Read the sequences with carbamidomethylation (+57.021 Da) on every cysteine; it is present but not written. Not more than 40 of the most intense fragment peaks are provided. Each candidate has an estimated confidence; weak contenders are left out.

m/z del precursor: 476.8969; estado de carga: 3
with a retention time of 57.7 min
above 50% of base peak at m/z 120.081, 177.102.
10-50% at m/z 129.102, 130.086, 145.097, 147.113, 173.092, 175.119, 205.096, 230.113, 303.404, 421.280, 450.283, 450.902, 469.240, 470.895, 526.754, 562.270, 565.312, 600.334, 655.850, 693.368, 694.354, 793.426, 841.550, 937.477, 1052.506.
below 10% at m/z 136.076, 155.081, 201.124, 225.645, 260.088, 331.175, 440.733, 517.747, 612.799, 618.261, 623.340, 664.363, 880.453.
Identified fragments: 120.08 F immonium, 177.10 a2+, 694.35 y5+, 145.10 internal TA-CO, 526.75 y9++, 175.12 y1+, 937.48 y8+, 1052.51 y9+, 565.31 y4+, 205.10 b2+, 793.43 y6+, 469.24 y8++, 450.28 y3+, 173.09 internal TA, 562.27 y10++, 470.90 precursor-H2O+++, 155.08 internal TA-H2O, 612.80 y11++, 225.65 y3++, 618.26 b7-H2O+, 260.09 internal DGS, 440.73 y7++, 517.75 y9-H2O++, 880.45 y7+
Call: GFTADGSVEDFKR
Estimated probability: 0.99
Backbone bonds with an ion: 10 of 12; Measured neutral mass: 1427.669 Da; Peptide ends: one end was not made by the enzyme; Residues the ladder does not order: G1-F2, F11-K12

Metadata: The digesting enzyme was trypsin. Fragmentation by HCD.